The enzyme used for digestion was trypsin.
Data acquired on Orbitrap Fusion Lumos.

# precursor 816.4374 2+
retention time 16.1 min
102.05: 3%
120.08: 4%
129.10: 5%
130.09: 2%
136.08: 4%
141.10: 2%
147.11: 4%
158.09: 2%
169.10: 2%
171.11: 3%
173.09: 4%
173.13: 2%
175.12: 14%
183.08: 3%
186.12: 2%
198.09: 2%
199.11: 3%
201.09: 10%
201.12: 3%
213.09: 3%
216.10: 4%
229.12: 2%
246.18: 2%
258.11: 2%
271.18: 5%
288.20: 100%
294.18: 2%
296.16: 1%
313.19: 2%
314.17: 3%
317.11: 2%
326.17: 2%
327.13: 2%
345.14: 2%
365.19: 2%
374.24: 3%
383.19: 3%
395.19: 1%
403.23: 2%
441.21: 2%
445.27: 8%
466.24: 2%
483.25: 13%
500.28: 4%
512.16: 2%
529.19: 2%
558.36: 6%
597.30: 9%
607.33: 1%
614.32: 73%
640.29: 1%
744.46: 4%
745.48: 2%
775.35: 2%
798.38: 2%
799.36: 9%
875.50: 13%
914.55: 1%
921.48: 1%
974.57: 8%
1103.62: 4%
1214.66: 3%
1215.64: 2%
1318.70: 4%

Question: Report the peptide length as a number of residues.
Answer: Its length is 15 residues.

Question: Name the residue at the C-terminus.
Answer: Residue: lysine (K).

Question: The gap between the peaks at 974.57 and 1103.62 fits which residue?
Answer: A gap of 129.05 fits glutamate (E), residue mass 129.04.

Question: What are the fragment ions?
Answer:
| m/z | ion |
|---|---|
| 147.11 | y1 |
| 246.18 | y2 |
| 374.24 | y3 |
| 445.27 | y4 |
| 558.36 | y5 |
| 744.46 | y7 |
| 875.50 | y8 |
| 974.57 | y9 |
| 1103.62 | y10 |
| 1318.70 | y12 |
| 201.09 | b2 |
| 314.17 | b3 |
| 129.10 | y1-H2O |
| 130.09 | y1-NH3 |
| 1214.66 | y11-NH3 |
| 607.33 | y11-H2O(2+) |
| 183.08 | b2-H2O |
| 296.16 | b3-H2O |
| 383.19 | b4-H2O |
| 640.29 | b6-H2O |
| 102.05 | a1 |
| 173.09 | a2 |
| 313.19 | int IAQ |
| 327.13 | int SQE-H2O |
| 345.14 | int SQE |

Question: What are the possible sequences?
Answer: {"EALSQEVMSVIAQVK": "secure"}

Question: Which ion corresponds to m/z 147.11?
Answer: The annotation at m/z 147.11 is y1, which stands for the last residue (K), charge 1+.